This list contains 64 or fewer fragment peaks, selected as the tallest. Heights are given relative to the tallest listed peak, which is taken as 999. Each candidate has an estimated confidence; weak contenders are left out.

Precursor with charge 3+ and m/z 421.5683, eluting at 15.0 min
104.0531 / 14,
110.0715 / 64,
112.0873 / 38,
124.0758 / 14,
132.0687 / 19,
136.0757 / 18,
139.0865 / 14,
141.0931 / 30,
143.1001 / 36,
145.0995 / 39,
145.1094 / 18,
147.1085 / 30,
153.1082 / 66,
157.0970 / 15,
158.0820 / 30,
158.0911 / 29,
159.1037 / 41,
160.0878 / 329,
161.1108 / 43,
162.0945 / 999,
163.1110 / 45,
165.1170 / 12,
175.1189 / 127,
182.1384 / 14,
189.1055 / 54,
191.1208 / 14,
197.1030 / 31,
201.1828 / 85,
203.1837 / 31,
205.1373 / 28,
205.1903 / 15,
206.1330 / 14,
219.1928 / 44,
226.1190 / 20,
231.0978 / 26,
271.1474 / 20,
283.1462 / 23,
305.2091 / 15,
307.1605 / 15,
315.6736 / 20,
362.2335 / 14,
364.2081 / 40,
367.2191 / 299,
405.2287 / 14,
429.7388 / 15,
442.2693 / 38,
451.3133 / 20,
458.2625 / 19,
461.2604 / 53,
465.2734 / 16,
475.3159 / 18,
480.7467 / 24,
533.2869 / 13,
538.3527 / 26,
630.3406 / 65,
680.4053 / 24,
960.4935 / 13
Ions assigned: immonium M 104.0531, immonium R-NH3 112.0873, y1-NH3 158.0911, y1 175.1189, y5-NH3^2 307.1605, y5^2 315.6736, y3 405.2287, b5^2 429.7388, y4 533.2869, y5 630.3406
Plausible peptides:
#1 [iTRAQ8plex]-DGRPQVMR - 0.90
PTMs: an iTRAQ 8-plex tag on the N-terminus; Elemental formula: C45[13C]7H91N18[15N]O15S; Bonds covered: 4 of 7; From protein: Tenascin-X (TNXB, P22105); Location: 2774-2781; Species: Homo sapiens; Neutral mass: 1261.683 Da

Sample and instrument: In terms of species, the sample is from Homo sapiens. The sample: material: uterosacral ligament connective tissue. The protease used was trypsin. The mass spectrometer used for acquisition was Q Exactive.